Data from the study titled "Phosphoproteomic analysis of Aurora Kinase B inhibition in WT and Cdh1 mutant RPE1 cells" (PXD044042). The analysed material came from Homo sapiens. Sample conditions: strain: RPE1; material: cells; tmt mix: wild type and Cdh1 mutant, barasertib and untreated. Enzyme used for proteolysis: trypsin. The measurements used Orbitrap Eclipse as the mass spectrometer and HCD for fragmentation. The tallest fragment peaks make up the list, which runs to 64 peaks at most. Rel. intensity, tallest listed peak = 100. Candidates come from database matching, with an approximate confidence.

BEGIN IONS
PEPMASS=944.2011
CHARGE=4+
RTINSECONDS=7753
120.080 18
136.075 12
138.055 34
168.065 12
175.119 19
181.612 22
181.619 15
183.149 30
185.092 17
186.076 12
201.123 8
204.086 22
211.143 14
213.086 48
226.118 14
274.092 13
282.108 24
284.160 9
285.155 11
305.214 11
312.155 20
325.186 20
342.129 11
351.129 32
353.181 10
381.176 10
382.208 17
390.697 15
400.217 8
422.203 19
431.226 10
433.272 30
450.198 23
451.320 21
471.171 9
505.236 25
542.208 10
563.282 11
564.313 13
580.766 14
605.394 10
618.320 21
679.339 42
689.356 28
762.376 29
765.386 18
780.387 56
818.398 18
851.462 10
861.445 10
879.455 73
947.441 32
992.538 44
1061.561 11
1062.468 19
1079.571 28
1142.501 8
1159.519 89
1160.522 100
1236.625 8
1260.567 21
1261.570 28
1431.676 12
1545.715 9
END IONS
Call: [+304.2071]-QMDTVLSSS[+79.9663]PDVLFDPINGLTPDEEALSNER
Est. probability: 0.75
Other candidates: [+304.2071]-QMDTVLSS[+79.9663]SPDVLFDPINGLTPDEEALSNER, 0.20
The peaks do not settle the modification site.
Source protein: NEDD4-binding protein 1 (N4BP1, O75113)
Protein positions: 250-280
Protein's organism: Homo sapiens
Neutral mass: 3772.775 Da
Matched peaks, taking the likeliest candidate:
immonium F 120.080
y1 175.119
int PI-CO 183.149
int PD-CO 185.092
int TV 201.123
int PI 211.143
int PD 213.086
int ING 285.155
whole tag 305.214
int PDV 312.155
int PIN 325.186
int PDE 342.129
int PING 382.208
b1 433.272
int PDEE 471.171
y4 505.236
int PDEEA 542.208
b2 564.313
y5 618.320
b3 679.339
y6 689.356
b4-H2O 762.376
b4 780.387
y7 818.398
a5 851.462
b5-H2O 861.445
b5 879.455
y8 947.441
b6 992.538
b7-H2O 1061.561
y9 1062.468
b7 1079.571
y10-NH3 1142.501
y10 1159.519
y10 13C 1160.522
y11 1260.567
y11 13C 1261.570